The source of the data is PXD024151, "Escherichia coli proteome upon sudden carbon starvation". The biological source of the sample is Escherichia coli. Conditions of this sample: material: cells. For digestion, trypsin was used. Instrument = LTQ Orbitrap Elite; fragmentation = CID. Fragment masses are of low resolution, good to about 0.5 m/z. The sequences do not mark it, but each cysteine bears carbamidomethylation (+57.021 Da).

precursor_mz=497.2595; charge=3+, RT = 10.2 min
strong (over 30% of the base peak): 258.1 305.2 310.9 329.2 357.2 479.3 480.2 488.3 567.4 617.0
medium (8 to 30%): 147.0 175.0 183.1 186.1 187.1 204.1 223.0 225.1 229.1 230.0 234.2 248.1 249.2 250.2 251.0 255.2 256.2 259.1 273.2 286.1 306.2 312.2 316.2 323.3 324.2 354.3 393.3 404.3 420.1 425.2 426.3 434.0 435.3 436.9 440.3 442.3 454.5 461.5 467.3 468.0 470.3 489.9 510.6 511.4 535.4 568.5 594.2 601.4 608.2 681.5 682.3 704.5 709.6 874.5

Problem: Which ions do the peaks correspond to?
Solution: 147.0 [y1 +K], 305.2 [y3 +SA], 420.1 [y4 +D], 535.4 [y5 +D], 467.3 [y8(2+) +NRK], 567.4 [y10(2+) +LS], 617.0 [y11(2+) +V], 681.5 [y12(2+) +E], 258.1 [b3 +AGE], 357.2 [b4 +V], 470.3 [b5 +L]

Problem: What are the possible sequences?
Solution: AGEVLSNRKDDSAK - 0.99